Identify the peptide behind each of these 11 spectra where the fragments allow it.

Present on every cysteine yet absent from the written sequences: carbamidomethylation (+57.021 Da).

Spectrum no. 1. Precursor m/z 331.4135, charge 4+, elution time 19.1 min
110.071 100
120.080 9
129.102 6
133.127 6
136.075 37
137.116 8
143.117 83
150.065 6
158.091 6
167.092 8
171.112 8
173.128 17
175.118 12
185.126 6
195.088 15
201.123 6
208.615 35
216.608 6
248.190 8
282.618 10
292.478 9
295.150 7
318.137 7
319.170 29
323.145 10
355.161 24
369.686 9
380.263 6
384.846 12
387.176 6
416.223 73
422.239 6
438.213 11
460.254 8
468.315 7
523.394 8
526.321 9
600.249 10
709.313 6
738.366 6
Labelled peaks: 175.118 is y1 +R | 319.170 is y3 +SG | 416.223 is y4 +P | 208.615 is y4++ | 738.366 is y8 | 369.686 is y8++ | 438.213 is y9++ +H | 292.478 is y9+++ | 384.846 is y12+++ +GGY | 171.112 is b2 +GL | 158.091 is y1-NH3 | 143.117 is a2 | 167.092 is internal HG-CO | 195.088 is internal HG | 323.145 is internal HGAG | 110.071 is H immonium | 136.075 is Y immonium
Putative IDs:
* GLGGYHGAGHPSGR, highly likely
Cleavages seen: 6 of 13
Protein match: Polycystin-2 (PKD2, Q13563)
Measured neutral mass: 1321.625 Da

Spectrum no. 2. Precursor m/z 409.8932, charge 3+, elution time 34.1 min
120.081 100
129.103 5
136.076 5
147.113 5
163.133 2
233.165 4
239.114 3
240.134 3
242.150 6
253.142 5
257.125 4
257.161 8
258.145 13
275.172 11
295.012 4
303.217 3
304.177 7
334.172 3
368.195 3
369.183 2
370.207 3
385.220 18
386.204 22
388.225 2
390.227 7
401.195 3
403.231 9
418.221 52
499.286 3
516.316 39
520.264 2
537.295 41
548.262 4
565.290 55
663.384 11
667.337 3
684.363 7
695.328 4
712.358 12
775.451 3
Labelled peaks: 147.113 is y1 +K | 275.172 is y2 +Q | 403.231 is y3 +Q | 516.316 is y4 +I | 663.384 is y5 +F | 304.177 is b2 +RF | 418.221 is b3 +N | 565.290 is b4 +F | 712.358 is b5 +F | 129.103 is y1-H2O | 257.161 is y2-H2O | 258.145 is y2-NH3 | 385.220 is y3-H2O | 386.204 is y3-NH3 | 499.286 is y4-NH3 | 401.195 is b3-NH3 | 548.262 is b4-NH3 | 695.328 is b5-NH3 | 390.227 is a3 | 537.295 is a4 | 684.363 is a5 | 242.150 is internal IQ | 257.125 is internal QQ | 370.207 is internal IQQ | 120.081 is F immonium
Putative IDs:
* RFNFFIQQK, almost certain
Cleavages seen: 7 of 8
Protein match: Presenilin-associated rhomboid-like protein, mitochondrial (PARL, Q9H300)
Measured neutral mass: 1226.658 Da

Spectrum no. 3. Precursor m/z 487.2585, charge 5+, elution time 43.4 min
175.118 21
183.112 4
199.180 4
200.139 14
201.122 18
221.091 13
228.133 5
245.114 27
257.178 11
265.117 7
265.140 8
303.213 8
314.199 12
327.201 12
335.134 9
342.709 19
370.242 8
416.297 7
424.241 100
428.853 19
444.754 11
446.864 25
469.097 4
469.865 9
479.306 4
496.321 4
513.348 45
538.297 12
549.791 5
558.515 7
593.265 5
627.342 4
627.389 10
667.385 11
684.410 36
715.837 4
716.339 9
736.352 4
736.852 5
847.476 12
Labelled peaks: 175.118 is y1 +R | 303.213 is y2 +K | 416.297 is y3 +I | 513.348 is y4 +P | 257.178 is y4++ | 627.389 is y5 +N | 314.199 is y5++ | 684.410 is y6 +G | 342.709 is y6++ | 847.476 is y7 +Y | 424.241 is y7++ | 538.297 is y9++ +DI | 200.139 is y3-NH3++ | 496.321 is y4-NH3 | 667.385 is y6-NH3 | 716.339 is y13-NH3++ | 221.091 is internal YG | 335.134 is internal YGN
Putative IDs:
* [+42.0106]-AKAVSEKEVDSGNDIYGNPIKR, highly likely
Cleavages seen: 8 of 21
Protein match: Metalloproteinase inhibitor 2 (TIMP2, P16035)
Measured neutral mass: 2431.256 Da

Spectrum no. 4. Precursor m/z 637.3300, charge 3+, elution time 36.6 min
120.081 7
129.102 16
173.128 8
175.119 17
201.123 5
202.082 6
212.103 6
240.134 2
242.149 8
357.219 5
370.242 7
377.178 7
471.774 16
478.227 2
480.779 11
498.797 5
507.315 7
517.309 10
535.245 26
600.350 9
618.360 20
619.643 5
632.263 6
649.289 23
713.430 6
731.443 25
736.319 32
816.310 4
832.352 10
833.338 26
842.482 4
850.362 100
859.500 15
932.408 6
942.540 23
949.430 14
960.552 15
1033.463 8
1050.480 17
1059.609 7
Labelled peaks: 175.119 is y1 +R | 377.178 is y3 +SD | 478.227 is y4 +T | 535.245 is y5 +G | 649.289 is y6 +N | 736.319 is y7 +S | 850.362 is y8 +N | 949.430 is y9 +V | 1050.480 is y10 +T | 370.242 is b3 +KQL | 517.309 is b4 +F | 618.360 is b5 +T | 731.443 is b6 +L | 859.500 is b7 +Q | 960.552 is b8 +T | 480.779 is b8++ | 1059.609 is b9 +V | 632.263 is y6-NH3 | 832.352 is y8-H2O | 833.338 is y8-NH3 | 932.408 is y9-NH3 | 240.134 is b2-NH3 | 120.081 is b2-H2O++ | 600.350 is b5-H2O | 713.430 is b6-H2O | 357.219 is b6-H2O++ | 842.482 is b7-NH3 | 942.540 is b8-H2O | 471.774 is b8-H2O++ | 173.128 is internal TV-CO | 201.123 is internal TV | 202.082 is internal NS | 242.149 is internal QL
Putative IDs:
* KQLFTLQTVNSNGTSDR picked at isotope +1, highly likely
Cleavages seen: 13 of 16
Protein match: Ubiquitin carboxyl-terminal hydrolase 11 (USP11, P51784)
Measured neutral mass: 1908.968 Da (M+1 peak)

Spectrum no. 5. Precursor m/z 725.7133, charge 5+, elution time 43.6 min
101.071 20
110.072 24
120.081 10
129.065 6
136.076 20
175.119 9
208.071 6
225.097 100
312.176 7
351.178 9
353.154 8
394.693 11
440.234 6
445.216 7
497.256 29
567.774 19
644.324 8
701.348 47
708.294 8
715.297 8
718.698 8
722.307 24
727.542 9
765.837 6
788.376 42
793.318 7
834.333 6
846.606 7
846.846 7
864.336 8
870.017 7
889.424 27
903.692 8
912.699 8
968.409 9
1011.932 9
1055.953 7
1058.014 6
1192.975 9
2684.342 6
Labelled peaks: 175.119 is y1 +R | 312.176 is y2 +H | 440.234 is y3 +Q | 497.256 is y4 +G | 644.324 is y5 +F | 701.348 is y6 +G | 351.178 is y6++ | 788.376 is y7 +S | 394.693 is y7++ | 889.424 is y8 +T | 445.216 is y8++ | 765.837 is y15++ | 968.409 is y19++ | 1011.932 is y20++ +S | 708.294 is y35^5 | 225.097 is b2 +SH | 353.154 is b3 +Q | 912.699 is b28+++ | 793.318 is b16-NH3++ | 722.307 is prec-NH3^5 | 101.071 is Q immonium | 110.072 is H immonium | 120.081 is F immonium | 136.076 is Y immonium
Putative IDs:
* SHQSSYGQHGSGSSQSSGYGQHGSSSGQ[+0.9840]TSGFGQHR, about even
* SHQSSYGQHGSGSSQSSGYGQHGSSSGQTSGFGQHR picked at isotope +1, less likely
Protein match: Filaggrin-2 (FLG2, Q5D862)
Measured neutral mass: 3623.530 Da

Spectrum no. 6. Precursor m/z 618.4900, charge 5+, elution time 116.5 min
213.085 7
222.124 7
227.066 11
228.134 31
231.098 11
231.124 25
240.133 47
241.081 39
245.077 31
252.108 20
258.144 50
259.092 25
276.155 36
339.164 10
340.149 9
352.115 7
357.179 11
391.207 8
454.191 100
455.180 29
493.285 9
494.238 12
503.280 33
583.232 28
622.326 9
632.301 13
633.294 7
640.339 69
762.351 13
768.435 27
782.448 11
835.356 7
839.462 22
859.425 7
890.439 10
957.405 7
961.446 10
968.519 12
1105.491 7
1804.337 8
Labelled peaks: 276.155 is y2 +EK | 503.280 is y4 +NL | 640.339 is y5 +H | 768.435 is y6 +K | 968.519 is y8 +EA | 228.134 is b2 +QV | 357.179 is b3 +E | 258.144 is y2-H2O | 622.326 is y5-H2O | 339.164 is b3-H2O | 340.149 is b3-NH3 | 454.191 is b4-H2O | 455.180 is b4-NH3 | 583.232 is b5-H2O | 227.066 is internal ED-H2O | 231.098 is internal EE-CO | 241.081 is internal EE-H2O | 245.077 is internal ED | 252.108 is internal HN | 259.092 is internal EE | 391.207 is internal SFR | 493.285 is internal KHNL | 494.238 is internal HNLE
Putative IDs:
* QVEDEKN[+0.9840]SFREQLEEEEEAKHNLEK, about even
* QVEDEKNSFREQ[+0.9840]LEEEEEAKHNLEK, less likely
* QVEDEKNSFREQLEEEEEAKHNLEK picked at isotope +1, less likely
Protein match: Myosin-9 (MYH9, P35579)
Measured neutral mass: 3087.414 Da

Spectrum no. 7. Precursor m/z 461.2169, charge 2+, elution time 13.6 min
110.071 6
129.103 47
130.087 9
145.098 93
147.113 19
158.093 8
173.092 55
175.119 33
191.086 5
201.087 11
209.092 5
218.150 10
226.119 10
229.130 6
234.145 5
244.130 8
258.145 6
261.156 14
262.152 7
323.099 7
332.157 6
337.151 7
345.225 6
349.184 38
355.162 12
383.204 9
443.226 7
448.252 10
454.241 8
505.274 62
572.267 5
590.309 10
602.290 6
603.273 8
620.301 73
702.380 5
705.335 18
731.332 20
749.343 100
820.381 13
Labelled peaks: 175.119 is y1 +R | 262.152 is y2 +S | 349.184 is y3 +S | 448.252 is y4 +V | 505.274 is y5 +G | 620.301 is y6 +N[+0.9840] | 749.343 is y7 +E | 820.381 is y8 +A | 173.092 is b2 +TA | 158.093 is y1-NH3 | 332.157 is y3-NH3 | 602.290 is y6-H2O | 603.273 is y6-NH3 | 731.332 is y7-H2O | 145.098 is a2 | 201.087 is internal AE | 226.119 is internal GVS-H2O | 244.130 is internal GVS
Putative IDs:
* TAEN[+0.9840]GVSSR, almost certain
Cleavages seen: 8 of 8
Protein match: N-alpha-acetyltransferase 25, NatB auxiliary subunit (NAA25, Q14CX7)
Measured neutral mass: 920.419 Da

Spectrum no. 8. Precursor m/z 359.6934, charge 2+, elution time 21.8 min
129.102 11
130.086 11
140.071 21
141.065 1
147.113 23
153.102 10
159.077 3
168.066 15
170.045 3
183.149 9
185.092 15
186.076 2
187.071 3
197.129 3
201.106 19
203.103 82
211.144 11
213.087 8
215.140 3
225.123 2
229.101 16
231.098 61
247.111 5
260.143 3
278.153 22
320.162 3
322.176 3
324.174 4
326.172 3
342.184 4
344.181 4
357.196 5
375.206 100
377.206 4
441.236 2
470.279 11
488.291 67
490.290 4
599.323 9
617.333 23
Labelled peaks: 147.113 is y1 +K | 278.153 is y2 +M | 375.206 is y3 +P | 488.291 is y4 +L | 617.333 is y5 +E | 231.098 is b2 +TE | 344.181 is b3 +L | 441.236 is b4 +P | 129.102 is y1-H2O | 130.086 is y1-NH3 | 260.143 is y2-H2O | 357.196 is y3-H2O | 470.279 is y4-H2O | 599.323 is y5-H2O | 213.087 is b2-H2O | 326.172 is b3-H2O | 203.103 is a2 | 183.149 is internal LP-CO | 201.106 is internal PM-CO | 211.144 is internal LP | 229.101 is internal PM | 342.184 is internal LPM
Putative IDs:
* TELPMK, almost certain
Cleavages seen: 5 of 5
Protein match: Hyccin (HYCC1, Q9BYI3)
Measured neutral mass: 717.372 Da

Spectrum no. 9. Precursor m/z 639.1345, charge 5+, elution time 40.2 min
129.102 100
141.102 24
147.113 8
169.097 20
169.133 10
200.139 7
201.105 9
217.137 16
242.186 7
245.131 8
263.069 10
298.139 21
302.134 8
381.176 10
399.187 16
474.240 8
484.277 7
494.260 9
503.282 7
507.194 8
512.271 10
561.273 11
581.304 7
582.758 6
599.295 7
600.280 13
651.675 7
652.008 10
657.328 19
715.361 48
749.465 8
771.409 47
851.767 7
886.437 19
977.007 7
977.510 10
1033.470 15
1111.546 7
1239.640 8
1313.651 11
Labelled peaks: 147.113 is y1 +K | 503.282 is y4 +ENL | 715.361 is y6 +PD | 1313.651 is y12 | 657.328 is y12++ | 977.007 is y18++ | 651.675 is y18+++ | 169.097 is b2 +PA | 298.139 is b3 +E | 399.187 is b4 +T | 512.271 is b5 +L | 1111.546 is b11 | 1239.640 is b12 +K | 129.102 is y1-H2O | 242.186 is y2-H2O | 381.176 is b4-H2O | 494.260 is b5-H2O | 141.102 is a2 | 484.277 is a5 | 200.139 is internal AK | 302.134 is internal AET | 599.295 is internal PMGNAK | 600.280 is internal PMGN[+0.9840]AK | 652.008 is y18+++ M+1 | 977.510 is y18++ M+1
Putative IDs:
* PAETLKPMGN[+0.9840]AKPAETLKPMGNAKPDENLK, highly likely
Cleavages seen: 10 of 29
Protein match: Myosin light chain kinase, smooth muscle (MYLK, Q15746)
Measured neutral mass: 3190.636 Da

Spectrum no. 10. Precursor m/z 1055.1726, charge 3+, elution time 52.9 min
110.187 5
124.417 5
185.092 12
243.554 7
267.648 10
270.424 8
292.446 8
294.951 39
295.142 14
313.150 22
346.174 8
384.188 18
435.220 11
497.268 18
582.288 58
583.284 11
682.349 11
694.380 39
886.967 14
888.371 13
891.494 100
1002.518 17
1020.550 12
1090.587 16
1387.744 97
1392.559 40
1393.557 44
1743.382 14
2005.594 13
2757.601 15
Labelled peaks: 435.220 is y4 | 582.288 is y5 +F | 891.494 is y8 +PLV | 1090.587 is y10 +AQ | 694.380 is y13++ +PSL | 1392.559 is b13 | 1002.518 is y9-NH3 | 185.092 is internal PS | 295.142 is internal PSQ-H2O | 313.150 is internal PSQ | 384.188 is internal PSQA | 497.268 is internal PSLAQ | 1393.557 is b13 M+1
Putative IDs:
* TPSTMENDSSNLDPSQAPSLAQPLVFSNSK picked at isotope +1, about even
Measured neutral mass: 3162.496 Da (M+1 peak)

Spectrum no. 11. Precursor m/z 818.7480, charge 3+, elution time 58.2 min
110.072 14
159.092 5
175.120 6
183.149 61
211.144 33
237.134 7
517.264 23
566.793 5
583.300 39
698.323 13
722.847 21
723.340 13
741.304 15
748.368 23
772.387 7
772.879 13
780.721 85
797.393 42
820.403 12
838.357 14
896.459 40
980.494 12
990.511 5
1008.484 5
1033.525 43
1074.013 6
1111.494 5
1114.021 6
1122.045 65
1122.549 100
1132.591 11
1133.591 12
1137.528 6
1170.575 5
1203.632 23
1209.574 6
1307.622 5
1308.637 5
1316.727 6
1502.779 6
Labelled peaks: 175.120 is y1 +R | 583.300 is y4 +FFN | 698.323 is y5 +D | 797.393 is y6 +V | 896.459 is y7 +V | 1033.525 is y8 +H | 517.264 is y8++ | 1132.591 is y9 +V | 566.793 is y9++ | 1203.632 is y10 +A | 1316.727 is y11 +I | 1502.779 is y12 +W | 980.494 is y16++ | 1122.045 is y19++ +PGE | 748.368 is y19+++ | 1170.575 is y20++ +P | 780.721 is y20+++ | 211.144 is b2 +LP | 1137.528 is b10 | 820.403 is b15-NH3++ | 1074.013 is b19-H2O++ | 183.149 is a2 | 237.134 is internal VH | 110.072 is H immonium | 159.092 is W immonium | 1122.549 is y19++ M+1 | 1133.591 is y9 M+1
Putative IDs:
* LPPGENIDDWIAVHVVDFFNR picked at isotope +1, highly likely
Cleavages seen: 13 of 20
Protein match: MOB kinase activator 3C (MOB3C, Q70IA8)
Measured neutral mass: 2453.222 Da (M+1 peak)

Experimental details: The sample is from Homo sapiens. The protein sample was treated with trypsin for digestion. The peptide ions were fragmented by HCD.